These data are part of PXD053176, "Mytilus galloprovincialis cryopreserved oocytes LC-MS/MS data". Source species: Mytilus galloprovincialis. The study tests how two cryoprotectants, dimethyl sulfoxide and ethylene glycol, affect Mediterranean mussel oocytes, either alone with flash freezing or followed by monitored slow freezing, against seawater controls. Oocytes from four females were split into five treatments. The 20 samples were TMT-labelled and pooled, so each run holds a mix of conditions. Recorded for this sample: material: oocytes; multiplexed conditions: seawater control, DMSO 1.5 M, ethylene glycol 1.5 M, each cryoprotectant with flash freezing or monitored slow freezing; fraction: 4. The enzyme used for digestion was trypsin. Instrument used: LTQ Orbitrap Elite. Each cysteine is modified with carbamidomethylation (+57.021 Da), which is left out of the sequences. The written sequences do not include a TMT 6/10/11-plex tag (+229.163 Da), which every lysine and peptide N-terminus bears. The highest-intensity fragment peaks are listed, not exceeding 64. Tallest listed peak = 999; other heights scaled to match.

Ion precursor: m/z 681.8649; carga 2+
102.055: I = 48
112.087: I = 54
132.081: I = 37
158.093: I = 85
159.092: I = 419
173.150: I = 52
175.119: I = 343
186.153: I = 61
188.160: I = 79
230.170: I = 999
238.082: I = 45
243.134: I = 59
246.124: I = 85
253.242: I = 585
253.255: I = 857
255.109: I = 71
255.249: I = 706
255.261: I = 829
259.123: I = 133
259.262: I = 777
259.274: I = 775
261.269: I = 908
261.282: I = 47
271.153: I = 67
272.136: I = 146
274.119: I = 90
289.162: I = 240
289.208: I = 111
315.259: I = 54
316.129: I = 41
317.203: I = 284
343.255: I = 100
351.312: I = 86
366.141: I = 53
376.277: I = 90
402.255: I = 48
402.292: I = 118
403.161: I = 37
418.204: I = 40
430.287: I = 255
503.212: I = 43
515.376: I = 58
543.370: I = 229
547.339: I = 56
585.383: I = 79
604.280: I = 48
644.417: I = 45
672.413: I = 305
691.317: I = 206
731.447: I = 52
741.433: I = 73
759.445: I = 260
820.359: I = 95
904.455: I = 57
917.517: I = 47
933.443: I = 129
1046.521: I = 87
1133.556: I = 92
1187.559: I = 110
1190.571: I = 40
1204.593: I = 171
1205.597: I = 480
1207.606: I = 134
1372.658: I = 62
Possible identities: {"SLIESWENR": "99%"}
Formula: C57[13C]4H96N15[15N]O19
Share of listed intensity explained: 38%
Bonds covered: 8 of 8
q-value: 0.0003
Peaks accounted for: 102.055 imm E; 112.087 imm R-NH3; 158.093 y1-NH3; 159.092 imm W; 175.119 y1; 230.170 tag ion; 271.153 y2-H2O; 272.136 y2-NH3; 289.162 y2; 289.208 a1; 317.203 b1; 402.292 a2; 403.161 internal ESW; 418.204 y3; 430.287 b2; 515.376 a3; 543.370 b3; 604.280 y4; 644.417 a4; 672.413 b4; 691.317 y5; 731.447 a5; 741.433 b5-H2O; 759.445 b5; 820.359 y6; 933.443 y7; 1046.521 y8